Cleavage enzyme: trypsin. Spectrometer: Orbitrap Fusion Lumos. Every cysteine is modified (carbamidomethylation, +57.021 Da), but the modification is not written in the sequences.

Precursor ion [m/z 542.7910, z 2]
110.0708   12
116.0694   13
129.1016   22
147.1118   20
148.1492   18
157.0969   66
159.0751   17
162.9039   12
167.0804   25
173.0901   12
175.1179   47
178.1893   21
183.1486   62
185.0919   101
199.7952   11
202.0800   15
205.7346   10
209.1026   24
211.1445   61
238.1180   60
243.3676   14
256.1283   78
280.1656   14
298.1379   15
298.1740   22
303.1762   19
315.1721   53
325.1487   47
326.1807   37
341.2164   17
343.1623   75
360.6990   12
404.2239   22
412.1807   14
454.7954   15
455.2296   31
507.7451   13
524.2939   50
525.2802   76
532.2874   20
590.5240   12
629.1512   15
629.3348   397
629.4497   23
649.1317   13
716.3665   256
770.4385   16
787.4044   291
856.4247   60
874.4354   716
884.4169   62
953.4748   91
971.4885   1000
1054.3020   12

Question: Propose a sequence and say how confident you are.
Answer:
1. IPSASPQTQR, probability 0.99

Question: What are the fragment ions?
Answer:
157.0969  internal-PS-CO
159.0751  internal-SA
167.0804  internal-PS-H2O
175.1179  y1
183.1486  a2
185.0919  internal-PS
211.1445  b2
238.1180  internal-PSA-H2O
256.1283  internal-PSA
280.1656  b3-H2O
298.1740  b3
303.1762  y2
315.1721  y5++
343.1623  internal-PSAS
404.2239  y3
532.2874  y4
629.3348  y5
716.3665  y6
787.4044  y7
856.4247  y8-H2O
874.4354  y8
953.4748  y9-H2O
971.4885  y9

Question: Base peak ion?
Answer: m/z 971.4885 is assigned as y9, that is, the last 9 residues (PSASPQTQR), charge 1+.

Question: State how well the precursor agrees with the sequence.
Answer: The expected m/z is 542.7909, making the error +0.2 ppm.

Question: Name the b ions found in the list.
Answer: b2 and b3.